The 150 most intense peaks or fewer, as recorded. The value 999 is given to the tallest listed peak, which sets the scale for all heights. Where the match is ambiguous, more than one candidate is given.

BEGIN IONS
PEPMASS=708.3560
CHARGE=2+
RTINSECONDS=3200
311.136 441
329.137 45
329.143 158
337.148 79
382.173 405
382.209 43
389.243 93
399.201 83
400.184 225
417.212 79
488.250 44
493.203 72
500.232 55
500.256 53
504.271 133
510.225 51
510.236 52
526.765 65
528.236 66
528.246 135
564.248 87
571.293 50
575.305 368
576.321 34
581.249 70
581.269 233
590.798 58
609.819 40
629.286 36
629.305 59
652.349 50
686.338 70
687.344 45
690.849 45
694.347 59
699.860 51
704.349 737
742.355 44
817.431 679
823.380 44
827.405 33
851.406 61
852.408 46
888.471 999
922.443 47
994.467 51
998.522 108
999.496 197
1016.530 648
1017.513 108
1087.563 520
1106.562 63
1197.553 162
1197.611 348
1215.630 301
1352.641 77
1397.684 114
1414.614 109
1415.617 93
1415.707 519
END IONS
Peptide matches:
* EAQAQALEADLEK (99%)
Calculated monoisotopic mass: 1414.6940 Da | Bond coverage: 9 of 12 | Order not fixed by the main ion series: E1-A2, L11-K13
Fragment annotation: b3-18 = 311.136; b3 = 329.143; b4-18 = 382.173; y3 = 389.243; internal AQAQ = 399.201; b4 = 400.184; y9-17^2 = 500.256; y4 = 504.271; b5-18 = 510.236; b5 = 528.246; y5 = 575.305; b6-18 = 581.269; y6-18 = 686.338; y6-18 13C = 687.344; b7-18 = 694.347; y6 = 704.349; y7 = 817.431; y8 = 888.471; y9-18 = 998.522; y9-17 = 999.496; y9 = 1016.530; y10 = 1087.563; y11-18 = 1197.611; y11 = 1215.630; p = 1415.707
Likely interfering peptide: NPVAIANNVYADR, charge 2, m/z 708.87; its peaks: b4 = 382.209; y7 = 851.406; y8 = 922.443; y10 = 1106.562

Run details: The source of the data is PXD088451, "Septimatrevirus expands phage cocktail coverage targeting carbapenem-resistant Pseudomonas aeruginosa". Enzyme used for proteolysis: trypsin. The instrument in this experiment was timsTOF HT.